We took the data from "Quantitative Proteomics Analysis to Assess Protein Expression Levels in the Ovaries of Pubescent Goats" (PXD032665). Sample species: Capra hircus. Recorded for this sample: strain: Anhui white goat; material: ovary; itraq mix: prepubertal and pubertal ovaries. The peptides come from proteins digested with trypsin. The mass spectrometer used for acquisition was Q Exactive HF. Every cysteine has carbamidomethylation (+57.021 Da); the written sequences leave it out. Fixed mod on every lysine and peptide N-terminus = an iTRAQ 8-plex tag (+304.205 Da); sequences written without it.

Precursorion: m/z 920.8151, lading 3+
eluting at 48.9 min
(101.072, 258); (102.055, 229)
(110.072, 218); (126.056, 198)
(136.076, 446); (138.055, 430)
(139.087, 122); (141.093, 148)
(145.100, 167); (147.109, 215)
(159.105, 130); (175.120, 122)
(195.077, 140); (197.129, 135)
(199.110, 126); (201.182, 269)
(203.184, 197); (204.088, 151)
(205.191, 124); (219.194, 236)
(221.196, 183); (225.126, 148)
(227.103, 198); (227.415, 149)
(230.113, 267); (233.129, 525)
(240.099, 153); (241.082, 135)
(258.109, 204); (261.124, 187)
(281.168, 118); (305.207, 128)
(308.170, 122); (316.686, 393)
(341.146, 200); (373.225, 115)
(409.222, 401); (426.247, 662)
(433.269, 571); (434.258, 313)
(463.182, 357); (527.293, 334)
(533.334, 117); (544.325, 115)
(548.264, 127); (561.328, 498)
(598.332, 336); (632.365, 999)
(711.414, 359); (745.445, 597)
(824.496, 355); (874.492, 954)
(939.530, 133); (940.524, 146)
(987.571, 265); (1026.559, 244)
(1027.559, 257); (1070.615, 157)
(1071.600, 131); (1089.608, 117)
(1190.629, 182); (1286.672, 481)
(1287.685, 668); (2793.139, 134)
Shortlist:
1) QQAIELTQEEPYSDIIATPGPR, 99%
Molecular formula: C114[13C]7H194N31[15N]O41
Calculated mass: 2759.4284 Da
Precursor error: -1.8 ppm
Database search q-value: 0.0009
Fragment annotation: y1 (175.12), y4 (426.25), y5 (527.29), y6 (598.33), y7 (711.41), y8 (824.50), y9 (939.53), y10 (1026.56), y12 (1286.67), b1 (433.27), b2 (561.33), b3 (632.37), b4 (745.45), b5 (874.49), b6 (987.57), y4-17 (409.22), b7-18 (1070.62), b7-17 (1071.60), a2 (533.33), internal EP (227.10), internal TQ (230.11), internal PY-28 (233.13), internal QE-18 (240.10), internal QE (258.11), internal PY (261.12), internal PYSD (463.18), immonium Q (101.07), immonium E (102.06), immonium Y (136.08), y10 13C (1027.56), y12 13C (1287.69)